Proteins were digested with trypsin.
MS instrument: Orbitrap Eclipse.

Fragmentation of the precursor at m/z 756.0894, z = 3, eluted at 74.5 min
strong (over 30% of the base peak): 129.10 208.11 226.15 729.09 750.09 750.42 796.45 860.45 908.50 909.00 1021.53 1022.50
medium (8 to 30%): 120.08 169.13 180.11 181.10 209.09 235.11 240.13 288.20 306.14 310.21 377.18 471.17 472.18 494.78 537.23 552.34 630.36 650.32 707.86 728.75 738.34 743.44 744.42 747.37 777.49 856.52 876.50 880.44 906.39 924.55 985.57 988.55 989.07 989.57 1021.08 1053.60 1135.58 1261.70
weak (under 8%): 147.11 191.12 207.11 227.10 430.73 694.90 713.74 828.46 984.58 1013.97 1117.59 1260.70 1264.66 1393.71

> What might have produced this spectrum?
QPPKPVILEFEKPLINM(+15.99)EK
ID confidence: 0.99

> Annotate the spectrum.
y1 147.11 | y4 537.23 | y5 650.32 | y7 860.45 | y7²⁺ 430.73 | y8 988.55 | y8²⁺ 494.78 | y9 1117.59 | y10 1264.66 | y11 1393.71 | y15²⁺ 908.50 | y17²⁺ 1021.08 | y1-H2O 129.10 | y7-CH4SO 796.45 | y8-CH4SO 924.55 | y9-CH4SO 1053.60 | y15-CH4SO²⁺ 876.50 | y17-CH4SO²⁺ 989.07 | b2-H2O 208.11 | b2-NH3 209.09 | b3-NH3 306.14 | b6-NH3 630.36 | b7-NH3 743.44 | b8-NH3 856.52 | b9-NH3 985.57 | b11-H2O 1260.70 | b12-H2O²⁺ 694.90 | precursor-H2O³⁺ 750.09 | precursor-NH3³⁺ 750.42 | PK internal 226.15 | PVI internal 310.21 | PVILE internal 552.34 | imm(F) 120.08 | y15²⁺ iso1 909.00

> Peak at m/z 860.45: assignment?
The peak at m/z 860.45 is assigned to y7, which represents the last 7 residues (PLINMEK), charge 1+.